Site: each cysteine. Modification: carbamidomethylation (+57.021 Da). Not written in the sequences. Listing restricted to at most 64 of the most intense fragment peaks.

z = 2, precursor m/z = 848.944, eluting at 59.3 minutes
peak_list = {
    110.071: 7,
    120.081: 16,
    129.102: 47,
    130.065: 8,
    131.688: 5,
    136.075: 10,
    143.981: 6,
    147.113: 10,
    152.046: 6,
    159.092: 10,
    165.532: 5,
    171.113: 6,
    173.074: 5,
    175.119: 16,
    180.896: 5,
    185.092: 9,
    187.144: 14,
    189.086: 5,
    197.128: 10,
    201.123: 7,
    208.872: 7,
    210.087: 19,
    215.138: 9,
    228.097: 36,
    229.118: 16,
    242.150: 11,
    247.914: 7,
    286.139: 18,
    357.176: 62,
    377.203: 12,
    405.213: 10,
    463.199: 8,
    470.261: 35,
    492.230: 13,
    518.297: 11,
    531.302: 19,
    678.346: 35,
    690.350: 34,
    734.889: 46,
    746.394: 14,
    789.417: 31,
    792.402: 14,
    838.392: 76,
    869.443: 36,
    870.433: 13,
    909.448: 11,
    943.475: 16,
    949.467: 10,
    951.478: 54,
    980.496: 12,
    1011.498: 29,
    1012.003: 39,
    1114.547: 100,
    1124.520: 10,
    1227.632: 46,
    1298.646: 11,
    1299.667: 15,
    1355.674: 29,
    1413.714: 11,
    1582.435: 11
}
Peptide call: IDLGALYLSMKDTEK
ID confidence: 99%
Mods: none; Molecular formula: C75H125N17O25S; Monoisotopic mass: 1695.8753 Da; Bond coverage: 10 of 14; Protein's organism: Homo sapiens; Observed mass: 1695.873 Da
Peak identities:
- y1-H2O, 129.10
- imm Y, 136.08
- y1, 147.11
- int(LG), 171.11
- a2, 201.12
- b2, 229.12
- int(LGA), 242.15
- int(DLG), 286.14
- int(DLGA), 357.18
- y3, 377.20
- int(GALY), 405.21
- b5, 470.26
- y4, 492.23
- y12^2, 678.35
- y13^2, 734.89
- y14^2, 792.40
- y7, 838.39
- y8, 951.48
- y9, 1114.55
- y10, 1227.63
- y12, 1355.67

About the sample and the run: Material from Homo sapiens was analysed. For these spectra the fragmentation method was HCD.